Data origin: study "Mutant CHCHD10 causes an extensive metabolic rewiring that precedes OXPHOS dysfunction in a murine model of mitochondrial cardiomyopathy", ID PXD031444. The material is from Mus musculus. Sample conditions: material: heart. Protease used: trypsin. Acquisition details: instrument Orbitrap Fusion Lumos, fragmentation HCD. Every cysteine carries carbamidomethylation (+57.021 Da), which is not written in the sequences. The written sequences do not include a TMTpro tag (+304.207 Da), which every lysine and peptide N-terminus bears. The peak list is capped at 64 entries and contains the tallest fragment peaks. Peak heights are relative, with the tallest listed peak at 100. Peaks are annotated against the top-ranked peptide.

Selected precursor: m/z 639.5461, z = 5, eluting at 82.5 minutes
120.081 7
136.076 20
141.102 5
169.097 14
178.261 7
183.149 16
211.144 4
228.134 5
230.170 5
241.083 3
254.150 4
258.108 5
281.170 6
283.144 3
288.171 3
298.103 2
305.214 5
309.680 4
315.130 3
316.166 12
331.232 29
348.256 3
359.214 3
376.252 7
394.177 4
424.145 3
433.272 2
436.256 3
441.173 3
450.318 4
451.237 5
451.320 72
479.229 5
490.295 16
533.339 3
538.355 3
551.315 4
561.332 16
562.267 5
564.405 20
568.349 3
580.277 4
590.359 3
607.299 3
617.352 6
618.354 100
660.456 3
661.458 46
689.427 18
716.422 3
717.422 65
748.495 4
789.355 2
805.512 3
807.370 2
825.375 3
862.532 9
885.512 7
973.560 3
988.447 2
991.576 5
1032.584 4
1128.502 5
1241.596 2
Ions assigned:
451.32  y1 +K
564.41  y2 +I
661.46  y3 +P
331.23  y3²⁺
748.50  y4 +S
805.51  y5 +G
862.53  y6 +G
991.58  y7 +E
376.25  b1 +A
433.27  b2 +G
490.30  b3 +G
561.33  b4 +A
618.35  b5 +G
717.42  b6 +V
885.51  b8 +PA
1032.58  b9 +F
973.56  y7-H2O
551.32  y8-H2O²⁺
348.26  a1
533.34  a4
590.36  a5
689.43  a6
141.10  int(PA-CO)
169.10  int(PA)
183.15  int(PI-CO)
211.14  int(PI)
228.13  int(VQ)
254.15  int(GVP)
258.11  int(QE)
315.13  int(QEG)
316.17  int(PAF)
479.23  int(PAFY)
580.28  int(PAFYT)
120.08  imm F
136.08  imm Y
305.21  cleaved tag
Match: AGGAGVPAFYTSTGYGTLVQEGGSPIK (0.99)
PTMs: only the fixed ones | Explained intensity: 84% | Cleavages seen: 15 of 26 | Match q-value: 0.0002 | From protein: Succinyl-CoA:3-ketoacid coenzyme A transferase 1, mitochondrial (Oxct1, Q9D0K2) | Organism: Mus musculus | Measured neutral mass: 3192.694 Da | Stretches of unproven order: P7-A8, Y10-Q20